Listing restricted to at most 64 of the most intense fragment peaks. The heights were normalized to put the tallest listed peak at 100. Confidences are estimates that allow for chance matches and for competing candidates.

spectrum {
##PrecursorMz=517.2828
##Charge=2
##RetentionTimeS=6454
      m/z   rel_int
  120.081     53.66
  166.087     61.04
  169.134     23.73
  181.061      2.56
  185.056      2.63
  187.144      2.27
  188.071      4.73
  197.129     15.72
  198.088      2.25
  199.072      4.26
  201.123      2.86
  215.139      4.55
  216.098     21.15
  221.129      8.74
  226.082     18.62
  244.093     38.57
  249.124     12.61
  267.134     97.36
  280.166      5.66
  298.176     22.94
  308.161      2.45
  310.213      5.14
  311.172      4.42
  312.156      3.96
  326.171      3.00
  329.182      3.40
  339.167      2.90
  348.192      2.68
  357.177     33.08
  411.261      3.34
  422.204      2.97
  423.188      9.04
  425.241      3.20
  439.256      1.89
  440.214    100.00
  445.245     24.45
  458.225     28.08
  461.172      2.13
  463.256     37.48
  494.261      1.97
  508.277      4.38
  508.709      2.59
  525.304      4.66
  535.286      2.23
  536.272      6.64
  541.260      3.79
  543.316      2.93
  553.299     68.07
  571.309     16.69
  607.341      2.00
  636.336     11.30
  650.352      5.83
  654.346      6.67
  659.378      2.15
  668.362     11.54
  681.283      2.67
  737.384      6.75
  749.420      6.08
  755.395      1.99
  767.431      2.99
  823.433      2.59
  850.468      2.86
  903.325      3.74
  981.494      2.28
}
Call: NEITIPVTF
Match probability: 0.95
Next best: nothing close
PTMs: none
Molecular formula: C48H76N10O15
Bond coverage: 7 of 8
From protein: Heat shock protein beta-1 (HSPB1, P04792)
Position in protein: 177-185
Order not shown by the fragments: N1-E2
Identified fragments: immonium F (120.081), y1 (166.087), internal PV-CO (169.134), internal IT-CO (187.144), internal PV (197.129), internal VT (201.123), internal IT (215.139), a2 (216.098), b2-H2O (226.082), b2 (244.093), y2-H2O (249.124), y2 (267.134), internal PVT-H2O (280.166), internal PVT (298.176), internal IPV (310.213), a3 (329.182), b3-H2O (339.167), y3-H2O (348.192), b3 (357.177), internal TIPV (411.261), b4-H2O (440.214), y4-H2O (445.245), b4 (458.225), y4 (463.256), prec-H2O++ (508.277), a5 (543.316), b5-H2O (553.299), b5 (571.309), b6-H2O (650.352), y6-H2O (659.378), b6 (668.362), b7-H2O (749.420), b7 (767.431), b8-H2O (850.468)

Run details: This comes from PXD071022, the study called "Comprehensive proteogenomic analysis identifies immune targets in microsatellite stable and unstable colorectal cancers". Origin (species): Homo sapiens. Conditions of this sample: material: primary tumor tissue (large intestine); clinical group: colorectal adenocarcinoma; extract: HLA class I peptides (W6/32 immunoprecipitation). The peptides were analyzed without enzymatic digestion. The mass spectrometer used for acquisition was Orbitrap Ascend.